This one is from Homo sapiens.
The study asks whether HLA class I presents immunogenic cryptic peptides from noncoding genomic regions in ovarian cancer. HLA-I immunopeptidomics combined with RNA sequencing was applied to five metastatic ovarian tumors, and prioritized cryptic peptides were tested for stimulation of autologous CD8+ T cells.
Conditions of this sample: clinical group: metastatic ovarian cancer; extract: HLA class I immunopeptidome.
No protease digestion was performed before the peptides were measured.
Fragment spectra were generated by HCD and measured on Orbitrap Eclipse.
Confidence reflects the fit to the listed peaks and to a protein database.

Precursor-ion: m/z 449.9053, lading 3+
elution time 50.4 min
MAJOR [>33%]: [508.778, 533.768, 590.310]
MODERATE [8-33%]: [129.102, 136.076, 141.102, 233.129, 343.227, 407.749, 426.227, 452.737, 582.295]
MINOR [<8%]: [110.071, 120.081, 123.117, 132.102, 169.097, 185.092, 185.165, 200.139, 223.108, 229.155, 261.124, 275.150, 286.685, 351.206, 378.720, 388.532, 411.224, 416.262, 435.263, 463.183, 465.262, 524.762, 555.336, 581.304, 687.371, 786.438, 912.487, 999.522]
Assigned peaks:
590.310 y9++
508.778 y8++
233.129 internal-PY-CO
407.749 y6++
136.076 immonium Y
426.227 y10+++
343.227 y5++
141.102 a2
999.522 y8-NH3
169.097 b2
581.304 y9-H2O++
286.685 y4++
465.262 y7++
261.124 internal-PY
416.262 y3
912.487 y7-NH3
555.336 y4-NH3
463.183 internal-PYSD
132.102 y1
Putative IDs:
* APYSDELRQRL (0.99)
Modified residues: none; Chemical formula: C58H94N18O19; Error: -0.1 ppm; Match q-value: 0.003; Protein's organism: Homo sapiens; Precursor neutral mass: 1346.694 Da